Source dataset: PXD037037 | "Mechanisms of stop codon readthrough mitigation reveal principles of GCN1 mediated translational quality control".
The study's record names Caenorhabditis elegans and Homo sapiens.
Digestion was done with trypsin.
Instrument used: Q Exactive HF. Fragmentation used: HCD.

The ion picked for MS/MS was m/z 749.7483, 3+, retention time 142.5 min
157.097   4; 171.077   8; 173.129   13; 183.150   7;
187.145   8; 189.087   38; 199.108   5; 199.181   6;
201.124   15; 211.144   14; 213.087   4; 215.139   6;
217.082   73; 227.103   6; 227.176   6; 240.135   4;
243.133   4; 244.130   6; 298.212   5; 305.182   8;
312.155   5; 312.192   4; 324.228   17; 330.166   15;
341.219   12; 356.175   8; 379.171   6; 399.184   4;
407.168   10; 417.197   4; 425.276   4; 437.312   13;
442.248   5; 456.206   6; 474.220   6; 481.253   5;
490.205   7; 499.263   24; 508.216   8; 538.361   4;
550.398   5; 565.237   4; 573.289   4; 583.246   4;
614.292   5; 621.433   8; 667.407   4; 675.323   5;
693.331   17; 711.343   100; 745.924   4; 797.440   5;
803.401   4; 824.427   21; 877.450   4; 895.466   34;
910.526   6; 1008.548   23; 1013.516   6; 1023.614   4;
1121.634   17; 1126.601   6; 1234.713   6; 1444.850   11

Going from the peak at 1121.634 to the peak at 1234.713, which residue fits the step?
That is a gap of 113.079, so it matches leucine or isoleucine (L/I) (residue mass 113.084).

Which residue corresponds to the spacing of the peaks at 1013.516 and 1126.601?
With a residue mass of 113.084, leucine or isoleucine (L/I) matches the gap of 113.085.

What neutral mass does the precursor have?
From (m/z − 1.00728) × 3 we get 2246.223 Da.

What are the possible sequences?
SELSGVETPLLLIAIPDGHTGK (0.99)

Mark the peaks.
GV internal	157.097
LS-CO internal	173.129
PL-CO internal	183.150
a2	189.087
TP internal	199.108
LL-CO internal	199.181
LS internal	201.124
PL internal	211.144
PD internal	213.087
EL-CO internal	215.139
b2	217.082
LL internal	227.176
EL internal	243.133
SGV internal	244.130
LIA internal	298.212
y3	305.182
b3-H2O	312.155
TPL internal	312.192
PLL internal	324.228
b3	330.166
y7^2+	356.175
b4-H2O	399.184
PDGH internal	407.168
b4	417.197
TPLL internal	425.276
PLLL internal	437.312
b5-H2O	456.206
b5	474.220
y5-H2O	481.253
y5	499.263
PDGHT internal	508.216
PLLLI internal	550.398
PDGHTG internal	565.237
b6	573.289
y6	614.292
PLLLIA internal	621.433
y7-H2O	693.331
y7	711.343
y8	824.427
y9-H2O	877.450
y9	895.466
y10	1008.548
b10	1013.516
y11	1121.634
b11	1126.601
y12	1234.713
y14	1444.850

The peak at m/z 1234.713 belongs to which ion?
The annotation at m/z 1234.713 is y12, which stands for the last 12 residues (LLIAIPDGHTGK), charge 1+.

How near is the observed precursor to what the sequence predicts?
That is an error of +3.2 ppm, since the calculated m/z is 749.7459.

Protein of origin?
glutamate--tRNA ligase (ears-1, Q23315, Caenorhabditis elegans), residues 687 to 708.